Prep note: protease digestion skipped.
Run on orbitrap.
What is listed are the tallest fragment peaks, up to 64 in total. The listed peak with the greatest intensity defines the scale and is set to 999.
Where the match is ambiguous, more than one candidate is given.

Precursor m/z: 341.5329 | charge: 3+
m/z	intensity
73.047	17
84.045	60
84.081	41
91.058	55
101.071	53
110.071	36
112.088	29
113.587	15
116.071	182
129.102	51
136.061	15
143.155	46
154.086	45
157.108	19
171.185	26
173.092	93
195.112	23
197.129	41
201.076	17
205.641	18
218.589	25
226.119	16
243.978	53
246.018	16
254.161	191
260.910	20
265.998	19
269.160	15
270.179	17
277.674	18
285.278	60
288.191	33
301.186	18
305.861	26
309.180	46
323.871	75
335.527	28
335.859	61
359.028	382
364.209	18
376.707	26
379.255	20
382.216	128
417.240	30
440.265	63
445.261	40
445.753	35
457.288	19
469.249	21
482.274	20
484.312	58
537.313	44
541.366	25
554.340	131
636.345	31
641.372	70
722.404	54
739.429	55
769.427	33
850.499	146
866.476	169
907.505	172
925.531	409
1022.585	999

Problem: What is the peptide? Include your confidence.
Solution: {"RPQSPRKGP": 0.99}

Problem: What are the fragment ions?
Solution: [(116.071, "y1 +P"), (173.092, "y2 +G"), (301.186, "y3 +K"), (457.288, "y4 +R"), (554.340, "y5 +P"), (277.674, "y5++"), (641.372, "y6 +S"), (769.427, "y7 +Q"), (866.476, "y8 +P"), (254.161, "b2 +RP"), (382.216, "b3 +Q"), (469.249, "b4 +S"), (722.404, "b6 +PR"), (850.499, "b7 +K"), (440.265, "y4-NH3"), (537.313, "y5-NH3"), (269.160, "y5-NH3++"), (376.707, "y7-NH3++"), (364.209, "b3-H2O"), (417.240, "b7-NH3++"), (445.261, "b8-H2O++"), (445.753, "b8-NH3++"), (335.527, "p-H2O+++"), (335.859, "p-NH3+++"), (1022.585, "p"), (84.045, "imm. Q-NH3"), (84.081, "imm. K-NH3"), (101.071, "imm. Q"), (112.088, "imm. R-NH3")]

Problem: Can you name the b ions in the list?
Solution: b2, b3, b4, b6 and b7.